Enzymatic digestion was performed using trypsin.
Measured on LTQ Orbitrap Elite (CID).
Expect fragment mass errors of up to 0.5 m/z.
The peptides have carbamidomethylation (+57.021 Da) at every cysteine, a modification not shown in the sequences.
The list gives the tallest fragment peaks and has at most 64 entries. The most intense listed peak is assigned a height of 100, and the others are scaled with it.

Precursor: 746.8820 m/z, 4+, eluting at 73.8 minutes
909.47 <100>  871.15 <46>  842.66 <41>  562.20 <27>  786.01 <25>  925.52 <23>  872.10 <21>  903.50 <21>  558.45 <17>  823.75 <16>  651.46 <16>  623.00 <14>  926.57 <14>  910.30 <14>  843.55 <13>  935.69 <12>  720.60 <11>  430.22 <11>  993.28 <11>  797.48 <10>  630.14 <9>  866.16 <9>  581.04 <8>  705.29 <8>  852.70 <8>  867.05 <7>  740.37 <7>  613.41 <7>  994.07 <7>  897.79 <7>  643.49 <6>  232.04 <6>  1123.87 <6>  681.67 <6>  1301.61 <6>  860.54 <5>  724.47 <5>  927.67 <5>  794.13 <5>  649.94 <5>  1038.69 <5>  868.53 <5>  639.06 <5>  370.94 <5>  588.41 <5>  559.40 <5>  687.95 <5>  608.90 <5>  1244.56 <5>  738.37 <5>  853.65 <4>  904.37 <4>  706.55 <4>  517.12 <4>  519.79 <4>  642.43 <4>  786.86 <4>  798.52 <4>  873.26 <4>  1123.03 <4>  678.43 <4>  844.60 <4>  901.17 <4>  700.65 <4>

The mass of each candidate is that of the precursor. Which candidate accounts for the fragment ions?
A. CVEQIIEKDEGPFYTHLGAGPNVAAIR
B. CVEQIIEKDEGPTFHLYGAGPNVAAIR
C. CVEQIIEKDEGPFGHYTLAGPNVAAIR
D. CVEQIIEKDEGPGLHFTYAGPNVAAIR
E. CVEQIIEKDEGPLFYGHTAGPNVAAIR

Selected: A, CVEQIIEKDEGPFYTHLGAGPNVAAIR.

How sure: high
Assignments:
ion	m/z
a2	232.04
y4	430.22
b4	517.12
y11²⁺	519.79
b9²⁺	558.45
y16³⁺	562.20
y17³⁺	581.04
y12²⁺	588.41
b10²⁺	623.00
y13²⁺	639.06
y6	643.49
b11²⁺	651.46
y14²⁺	720.60
y7	740.37
y22³⁺	786.01
y15²⁺	794.13
y8	797.48
y8 13C	798.52
y23³⁺	823.75
y16²⁺	842.66
y24³⁺	866.16
y9	868.53
y17²⁺	871.15
y25³⁺	909.47
y10	925.52
y10 13C	926.57
y18²⁺	935.69
y19²⁺	993.28
y11	1038.69
b20²⁺	1123.03
b10	1244.56
b11	1301.61